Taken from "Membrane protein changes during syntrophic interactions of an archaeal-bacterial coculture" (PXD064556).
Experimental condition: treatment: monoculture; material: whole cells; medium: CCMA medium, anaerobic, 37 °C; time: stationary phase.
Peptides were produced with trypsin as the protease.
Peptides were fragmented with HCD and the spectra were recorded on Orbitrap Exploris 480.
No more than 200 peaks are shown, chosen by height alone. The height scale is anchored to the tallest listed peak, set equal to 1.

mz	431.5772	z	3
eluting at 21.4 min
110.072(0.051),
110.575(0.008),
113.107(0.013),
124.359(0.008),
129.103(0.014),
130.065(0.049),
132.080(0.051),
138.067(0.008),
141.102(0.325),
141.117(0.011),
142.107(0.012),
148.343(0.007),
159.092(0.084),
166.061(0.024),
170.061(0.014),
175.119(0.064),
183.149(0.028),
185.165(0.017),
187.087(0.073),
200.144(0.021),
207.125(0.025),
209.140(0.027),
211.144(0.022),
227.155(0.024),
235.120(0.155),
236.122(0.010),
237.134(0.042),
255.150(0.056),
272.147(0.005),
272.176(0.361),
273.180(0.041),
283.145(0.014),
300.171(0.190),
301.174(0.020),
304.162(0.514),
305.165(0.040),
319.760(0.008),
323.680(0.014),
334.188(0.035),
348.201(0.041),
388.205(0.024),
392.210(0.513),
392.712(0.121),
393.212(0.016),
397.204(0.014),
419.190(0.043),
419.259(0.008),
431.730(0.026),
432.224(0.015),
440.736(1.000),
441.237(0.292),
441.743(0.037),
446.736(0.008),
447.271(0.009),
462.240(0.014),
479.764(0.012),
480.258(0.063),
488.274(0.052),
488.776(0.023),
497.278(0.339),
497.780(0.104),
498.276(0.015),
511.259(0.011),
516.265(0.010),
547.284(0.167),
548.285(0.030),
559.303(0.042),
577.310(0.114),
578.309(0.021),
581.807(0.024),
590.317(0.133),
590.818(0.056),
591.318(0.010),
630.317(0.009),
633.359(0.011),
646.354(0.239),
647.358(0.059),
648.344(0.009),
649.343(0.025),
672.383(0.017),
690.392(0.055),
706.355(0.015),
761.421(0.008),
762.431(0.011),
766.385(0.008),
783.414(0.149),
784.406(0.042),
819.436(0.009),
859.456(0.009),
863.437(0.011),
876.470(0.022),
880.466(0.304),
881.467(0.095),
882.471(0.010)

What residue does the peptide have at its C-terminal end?
Arginine, i.e. R.

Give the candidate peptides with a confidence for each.
LWLPHVKDER
Assignment confidence: almost certain
Runners-up: none

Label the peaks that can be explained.
175.119 [y1], 304.162 [y2], 419.190 [y3], 547.284 [y4], 646.354 [y5], 323.680 [y5++], 783.414 [y6], 392.210 [y6++], 880.466 [y7], 440.736 [y7++], 497.278 [y8++], 590.317 [y9++], 300.171 [b2], 766.385 [y6-NH3], 863.437 [y7-NH3], 488.274 [y8-H2O++], 581.807 [y9-NH3++], 272.176 [a2], 183.149 [LP-CO internal], 207.125 [PH-CO internal], 209.140 [HV-CO internal], 211.144 [LP internal], 235.120 [PH internal], 237.134 [HV internal], 334.188 [PHV internal], 348.201 [LPH internal], 447.271 [LPHV internal], 480.258 [HVKD internal], 577.310 [PHVKD internal], 706.355 [PHVKDE internal], 110.072 [Imm-H], 159.092 [Imm-W], 236.122 [PH internal isotope], 273.180 [a2 isotope], 301.174 [b2 isotope], 305.165 [y2 isotope], 392.712 [y6++ isotope], 393.212 [y6++ 2nd isotope], 441.237 [y7++ isotope], 441.743 [y7++ 2nd isotope], 488.776 [y8-H2O++ isotope], 497.780 [y8++ isotope], 548.285 [y4 isotope], 578.309 [PHVKD internal isotope], 590.818 [y9++ isotope], 591.318 [y9++ 2nd isotope], 647.358 [y5 isotope], 881.467 [y7 isotope], 882.471 [y7 2nd isotope]

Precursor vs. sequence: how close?
The m/z calculates to 431.5752, so the error is +4.7 ppm.

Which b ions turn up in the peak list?
b2.

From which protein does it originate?
Type-2 serine--tRNA ligase (serS, O30520, Methanococcus maripaludis), residues 428 to 437.